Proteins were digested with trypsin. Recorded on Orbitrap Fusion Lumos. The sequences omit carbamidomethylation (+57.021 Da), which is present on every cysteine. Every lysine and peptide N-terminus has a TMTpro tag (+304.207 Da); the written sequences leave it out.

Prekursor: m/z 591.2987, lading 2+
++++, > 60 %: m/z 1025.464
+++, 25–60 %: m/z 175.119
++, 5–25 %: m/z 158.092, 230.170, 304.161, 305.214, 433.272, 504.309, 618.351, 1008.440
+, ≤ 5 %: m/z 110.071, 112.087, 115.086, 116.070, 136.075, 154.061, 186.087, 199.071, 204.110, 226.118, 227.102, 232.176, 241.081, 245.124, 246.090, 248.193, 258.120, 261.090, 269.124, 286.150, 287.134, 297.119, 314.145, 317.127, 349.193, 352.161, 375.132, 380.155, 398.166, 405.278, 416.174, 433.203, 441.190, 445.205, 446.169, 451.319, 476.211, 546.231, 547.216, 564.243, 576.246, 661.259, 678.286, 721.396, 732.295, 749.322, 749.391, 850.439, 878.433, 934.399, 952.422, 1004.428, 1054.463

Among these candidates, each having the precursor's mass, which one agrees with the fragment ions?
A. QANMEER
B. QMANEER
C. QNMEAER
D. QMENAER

Best fit: A

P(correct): 0.99
Identified fragments: imm. R-NH3 = 112.087; y1-NH3 = 158.092; y1 = 175.119; y2-H2O = 286.150; y2-NH3 = 287.134; y2 = 304.161; whole tag = 305.214; internal ANM = 317.127; internal NME = 375.132; a1 = 405.278; y3-NH3 = 416.174; y3 = 433.203; b1 = 433.272; internal ANME = 446.169; b2 = 504.309; y4-H2O = 546.231; y4-NH3 = 547.216; y4 = 564.243; b3 = 618.351; y5-NH3 = 661.259; y5 = 678.286; a4 = 721.396; y6-NH3 = 732.295; y6 = 749.322; b4 = 749.391; a5 = 850.439; b5 = 878.433